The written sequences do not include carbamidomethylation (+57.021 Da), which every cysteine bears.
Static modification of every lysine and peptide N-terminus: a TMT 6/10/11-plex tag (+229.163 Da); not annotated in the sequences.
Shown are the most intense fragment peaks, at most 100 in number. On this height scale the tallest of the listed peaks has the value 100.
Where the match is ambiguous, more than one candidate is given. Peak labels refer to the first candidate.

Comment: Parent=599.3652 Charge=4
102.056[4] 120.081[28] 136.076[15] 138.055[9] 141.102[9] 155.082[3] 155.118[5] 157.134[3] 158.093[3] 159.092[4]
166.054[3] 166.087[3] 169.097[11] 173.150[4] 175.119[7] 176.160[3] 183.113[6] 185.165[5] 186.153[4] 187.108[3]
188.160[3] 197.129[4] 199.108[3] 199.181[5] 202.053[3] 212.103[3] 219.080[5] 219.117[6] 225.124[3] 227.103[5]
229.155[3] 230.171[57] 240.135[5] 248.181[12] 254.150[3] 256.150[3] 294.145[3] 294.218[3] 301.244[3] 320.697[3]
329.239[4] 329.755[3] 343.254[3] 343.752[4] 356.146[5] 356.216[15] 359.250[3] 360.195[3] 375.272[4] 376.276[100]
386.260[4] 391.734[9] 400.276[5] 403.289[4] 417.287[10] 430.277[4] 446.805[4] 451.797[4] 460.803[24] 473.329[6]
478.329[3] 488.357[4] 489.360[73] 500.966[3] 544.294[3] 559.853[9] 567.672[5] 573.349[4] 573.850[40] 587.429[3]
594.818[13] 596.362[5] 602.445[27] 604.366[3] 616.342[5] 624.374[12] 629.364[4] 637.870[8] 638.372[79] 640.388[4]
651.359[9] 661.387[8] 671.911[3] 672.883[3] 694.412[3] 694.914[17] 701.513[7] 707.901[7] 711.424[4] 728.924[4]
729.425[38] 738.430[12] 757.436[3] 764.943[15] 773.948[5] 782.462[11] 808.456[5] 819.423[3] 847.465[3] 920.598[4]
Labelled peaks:
Imm-E 102.056
Imm-F 120.081
internal PE-CO 199.108
internal AM(ox) 219.080
internal PE 227.103
cleaved tag 230.171
b1²⁺ 294.218
b2²⁺ 343.752
internal PEE 356.146
y1-NH3 359.250
internal M(ox)VL 360.195
y1 376.276
b3²⁺ 417.287
b4-H2O²⁺ 451.797
b4²⁺ 460.803
y2 489.360
b6²⁺ 573.850
b1 587.429
y3 602.445
b7-H2O²⁺ 629.364
b7²⁺ 638.372
b8²⁺ 694.914
y4 701.513
y11-H2O²⁺ 728.924
b9-H2O²⁺ 729.425
b9²⁺ 738.430
b10-H2O²⁺ 764.943
b10²⁺ 773.948
b11²⁺ 847.465
b4 920.598
Proposed sequence: KVFSPEEISAM(ox)VLIK
Conf.: 99%
Molecular formula: C102[13C]12H191N20[15N]3O29S
Theoretical neutral mass: 2393.4212 Da
Error: +4.4 ppm
Matched intensity: 62%
Precursor neutral mass: 2393.432 Da

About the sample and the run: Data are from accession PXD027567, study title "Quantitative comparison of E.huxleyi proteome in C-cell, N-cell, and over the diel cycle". The sample is from Emiliania huxleyi. Digested with trypsin. The fragmentation method was HCD, and the measurements were made on Q Exactive HF.